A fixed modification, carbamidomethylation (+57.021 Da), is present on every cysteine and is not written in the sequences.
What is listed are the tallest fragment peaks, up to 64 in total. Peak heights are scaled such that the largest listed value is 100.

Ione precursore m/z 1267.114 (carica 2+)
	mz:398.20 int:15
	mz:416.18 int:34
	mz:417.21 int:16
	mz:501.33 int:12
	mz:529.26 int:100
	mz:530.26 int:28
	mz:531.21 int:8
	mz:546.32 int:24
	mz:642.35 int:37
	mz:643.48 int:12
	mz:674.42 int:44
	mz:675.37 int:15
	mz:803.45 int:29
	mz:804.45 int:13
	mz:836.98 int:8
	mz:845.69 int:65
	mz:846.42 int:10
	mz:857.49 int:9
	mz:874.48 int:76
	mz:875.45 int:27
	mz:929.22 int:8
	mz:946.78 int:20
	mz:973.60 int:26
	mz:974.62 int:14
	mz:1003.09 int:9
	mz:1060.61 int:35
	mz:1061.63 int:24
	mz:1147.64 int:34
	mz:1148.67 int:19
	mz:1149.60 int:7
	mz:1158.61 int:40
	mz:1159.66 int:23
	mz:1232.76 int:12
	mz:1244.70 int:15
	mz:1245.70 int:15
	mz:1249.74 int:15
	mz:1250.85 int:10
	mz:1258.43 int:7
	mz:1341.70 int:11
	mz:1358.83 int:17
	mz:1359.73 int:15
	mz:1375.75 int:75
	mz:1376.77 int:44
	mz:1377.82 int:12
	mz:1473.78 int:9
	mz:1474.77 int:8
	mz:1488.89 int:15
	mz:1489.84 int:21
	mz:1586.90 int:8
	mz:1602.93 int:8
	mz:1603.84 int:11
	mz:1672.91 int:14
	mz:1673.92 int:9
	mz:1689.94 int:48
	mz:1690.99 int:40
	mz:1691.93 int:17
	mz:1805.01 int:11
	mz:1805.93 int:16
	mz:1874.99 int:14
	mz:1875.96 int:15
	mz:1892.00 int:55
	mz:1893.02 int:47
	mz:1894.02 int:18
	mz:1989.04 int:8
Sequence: [Formyl]-CLNLISDSNINNSSVAEKEEIR
Conf.: 85%
Lower-ranked matches: other (prob. 15%)
Mods: formylation on the N-terminus
Elemental formula: C103H173N31O41S
Matched intensity: 82%
Backbone bonds with an ion: 15 of 21
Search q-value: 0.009
Species: Saccharomyces cerevisiae
Observed mass: 2532.213 Da
Stretches of unproven order: C1-N3, E19-R22
Fragment ions: y4 546.32, y5 674.42, y6 803.45, y7 874.48, y8 973.60, y9 1060.61, y10 1147.64, y12 1375.75, y13 1488.89, y14 1602.93, y15 1689.94, y15++ 845.69, y16 1805.01, y17 1892.00, y17++ 946.78, y18++ 1003.09, b3 416.18, b4 529.26, b5 642.35, b10 1158.61, b13 1473.78, y7-NH3 857.49, y11-NH3 1244.70, y15-NH3 1672.91, y17-NH3 1874.99, b3-H2O 398.20, a4 501.33, prec-H2O++ 1258.43, b4 13C 530.26, b5 13C 643.48, y5 13C 675.37, y6 13C 804.45, y7 13C 875.45, y8 13C 974.62, y9 13C 1061.63, y10 13C 1148.67, b10 13C 1159.66, y12 13C 1376.77, b13 13C 1474.77, y15-NH3 13C 1673.92, y15 13C 1690.99, y17-NH3 13C 1875.96, y17 13C 1893.02

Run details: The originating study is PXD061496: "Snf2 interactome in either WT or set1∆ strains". Organism(s): Saccharomyces cerevisiae. Sample conditions: material: Snf2-GFP affinity purification; extract: GFP nanobody pull-down, in-gel trypsin digest. Enzyme used for proteolysis: trypsin. Note that the instrument was Orbitrap Fusion. MS2 resolution: low (0.5 m/z tolerance).